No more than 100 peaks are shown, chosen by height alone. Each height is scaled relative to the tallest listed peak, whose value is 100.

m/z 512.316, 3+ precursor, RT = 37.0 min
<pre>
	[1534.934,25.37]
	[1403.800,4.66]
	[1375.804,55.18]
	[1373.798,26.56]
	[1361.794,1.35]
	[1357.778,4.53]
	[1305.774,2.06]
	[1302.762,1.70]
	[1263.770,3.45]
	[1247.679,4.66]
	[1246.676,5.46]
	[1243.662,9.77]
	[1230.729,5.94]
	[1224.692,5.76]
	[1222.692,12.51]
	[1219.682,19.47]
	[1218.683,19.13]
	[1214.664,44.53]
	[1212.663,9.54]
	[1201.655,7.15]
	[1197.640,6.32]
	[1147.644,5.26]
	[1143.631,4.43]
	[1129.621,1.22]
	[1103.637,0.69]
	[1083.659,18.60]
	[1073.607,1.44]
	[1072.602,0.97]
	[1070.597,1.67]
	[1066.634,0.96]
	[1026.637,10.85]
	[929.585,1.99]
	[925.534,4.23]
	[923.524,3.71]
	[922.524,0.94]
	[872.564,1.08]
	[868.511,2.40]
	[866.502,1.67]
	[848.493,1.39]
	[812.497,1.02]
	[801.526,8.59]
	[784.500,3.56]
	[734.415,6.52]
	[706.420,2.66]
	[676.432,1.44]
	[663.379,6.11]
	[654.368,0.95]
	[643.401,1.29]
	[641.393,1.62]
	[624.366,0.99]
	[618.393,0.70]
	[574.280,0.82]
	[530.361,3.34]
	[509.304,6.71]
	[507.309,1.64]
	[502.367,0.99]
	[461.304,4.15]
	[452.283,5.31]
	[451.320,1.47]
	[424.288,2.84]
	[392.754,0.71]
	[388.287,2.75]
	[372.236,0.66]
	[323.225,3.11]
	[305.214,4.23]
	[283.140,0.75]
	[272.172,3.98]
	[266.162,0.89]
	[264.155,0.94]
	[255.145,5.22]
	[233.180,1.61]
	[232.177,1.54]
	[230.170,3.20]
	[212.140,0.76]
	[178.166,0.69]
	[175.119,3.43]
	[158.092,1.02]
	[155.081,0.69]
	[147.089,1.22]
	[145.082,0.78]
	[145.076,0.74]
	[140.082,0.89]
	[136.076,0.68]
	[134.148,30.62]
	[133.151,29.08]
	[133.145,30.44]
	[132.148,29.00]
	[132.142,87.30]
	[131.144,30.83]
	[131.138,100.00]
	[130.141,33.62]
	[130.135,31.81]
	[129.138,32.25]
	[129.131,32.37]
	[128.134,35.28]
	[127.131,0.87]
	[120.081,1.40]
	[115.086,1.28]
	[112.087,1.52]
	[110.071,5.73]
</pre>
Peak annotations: y1 175.119; y2 272.172; y4 801.526; y5 872.564; y6 929.585; y7 1026.637; y8 1083.659; b1 452.283; b2 509.304; b4 663.379; b5 734.415; b7 1263.770; y1-NH3 158.092; y2-NH3 255.145; y4-NH3 784.500; y4-NH3 2+ 392.754; y8-NH3 1066.634; a1 424.288; a5 706.420; precursor 1534.934; internal-GPGA 283.140; imm. R-NH3 112.087; imm. F 120.081; whole tag 305.214; reporter 127.131; reporter 128.134; reporter 129.131; reporter 129.138; reporter 130.135; reporter 130.141; reporter 131.138; reporter 131.144; reporter 132.142; reporter 132.148; reporter 133.145; reporter 133.151; reporter 134.148
Matches: {"[TMTpro]-FGPGAPK[TMTpro]PR": "very high"}
PTMs: a TMTpro tag on the N-terminus and a TMTpro tag on K7 | Molecular formula: C59[13C]14H117N15[15N]4O16 | Bonds covered: 7 of 8 | Order not fixed by the main ion series: P6-K7

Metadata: Organism(s): Rattus norvegicus. Conditions of this sample: material: hippocampus; time: aged (70 weeks old at start); tmt mix: ethanol gavage and water gavage rats; fraction: 19. Digestion: trypsin. Instrument = Q Exactive HF.